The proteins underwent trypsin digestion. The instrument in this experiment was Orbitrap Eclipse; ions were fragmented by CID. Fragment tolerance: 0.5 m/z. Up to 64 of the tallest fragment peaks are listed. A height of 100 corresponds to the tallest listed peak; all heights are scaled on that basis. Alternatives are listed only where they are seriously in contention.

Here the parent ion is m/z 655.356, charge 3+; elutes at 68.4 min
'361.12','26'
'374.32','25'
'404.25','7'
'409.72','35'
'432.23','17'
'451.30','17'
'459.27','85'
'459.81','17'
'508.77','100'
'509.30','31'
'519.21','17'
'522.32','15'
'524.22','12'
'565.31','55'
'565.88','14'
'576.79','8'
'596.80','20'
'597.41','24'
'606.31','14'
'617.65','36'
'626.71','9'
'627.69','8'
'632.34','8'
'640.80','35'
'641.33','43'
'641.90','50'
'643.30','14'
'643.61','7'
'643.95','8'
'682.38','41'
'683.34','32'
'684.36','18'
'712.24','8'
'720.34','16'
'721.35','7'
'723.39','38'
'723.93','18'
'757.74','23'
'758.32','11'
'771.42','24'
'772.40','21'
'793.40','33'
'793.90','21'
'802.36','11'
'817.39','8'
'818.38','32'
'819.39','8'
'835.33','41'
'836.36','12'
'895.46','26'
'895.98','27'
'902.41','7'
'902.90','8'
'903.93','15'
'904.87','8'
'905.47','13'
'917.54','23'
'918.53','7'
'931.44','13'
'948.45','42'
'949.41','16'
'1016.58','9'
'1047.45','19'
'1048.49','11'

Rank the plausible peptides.
[TMTpro]-VASQGAVVIDNSSAWR (prob. 0.99)

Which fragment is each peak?
- y2, 361.12
- y3, 432.23
- y4, 519.21
- y5, 606.31
- y6, 720.34
- y7, 835.33
- y8, 948.45
- y9, 1047.45
- y9++, 524.22
- b1, 404.25
- b6, 818.38
- b7, 917.54
- b8, 1016.58
- b8++, 508.77
- b9++, 565.31
- b12++, 723.39
- b14++, 802.36
- b15++, 895.46
- y7-H2O, 817.39
- y8-NH3, 931.44
- b14-H2O++, 793.40
- y6 isotope, 721.35
- b6 isotope, 819.39
- y7 isotope, 836.36
- b7 isotope, 918.53
- y8 isotope, 949.41
- y9 isotope, 1048.49

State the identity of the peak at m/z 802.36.
m/z 802.36, ion b14++, the first 14 residues (VASQGAVVIDNSSA), charge 2+.

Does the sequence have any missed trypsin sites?
Zero.